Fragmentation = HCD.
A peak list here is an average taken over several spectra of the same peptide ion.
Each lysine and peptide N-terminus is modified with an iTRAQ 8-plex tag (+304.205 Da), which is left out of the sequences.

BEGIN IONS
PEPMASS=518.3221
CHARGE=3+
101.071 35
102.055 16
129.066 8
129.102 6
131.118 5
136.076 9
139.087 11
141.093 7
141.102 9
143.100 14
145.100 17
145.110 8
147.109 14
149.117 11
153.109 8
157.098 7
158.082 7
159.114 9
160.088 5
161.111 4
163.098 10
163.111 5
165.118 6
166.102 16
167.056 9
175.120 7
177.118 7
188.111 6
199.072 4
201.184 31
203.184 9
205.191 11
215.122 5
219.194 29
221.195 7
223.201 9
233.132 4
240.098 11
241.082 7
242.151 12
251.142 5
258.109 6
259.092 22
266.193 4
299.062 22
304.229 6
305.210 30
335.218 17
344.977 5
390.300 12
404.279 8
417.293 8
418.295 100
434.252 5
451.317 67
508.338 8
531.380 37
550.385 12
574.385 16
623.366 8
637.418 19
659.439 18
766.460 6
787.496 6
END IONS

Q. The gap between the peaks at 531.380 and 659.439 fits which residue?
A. The gap amounts to 128.059; the matching residue is glutamine (Q) at residue mass 128.059.

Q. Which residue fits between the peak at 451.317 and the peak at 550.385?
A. gap=99.068; residue=valine (V); residue mass=99.068

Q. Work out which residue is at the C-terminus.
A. K, lysine.

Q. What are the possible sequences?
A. ILQQESVK, probability 99%

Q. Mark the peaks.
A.
- 101.07: Q immonium
- 102.06: E immonium
- 305.21: tag ion
- 390.30: a1
- 418.30: b1
- 451.32: y1
- 531.38: b2
- 550.39: y2
- 637.42: y3
- 659.44: b3
- 766.46: y4
- 787.50: b4

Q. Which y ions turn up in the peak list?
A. y1, y2, y3 and y4.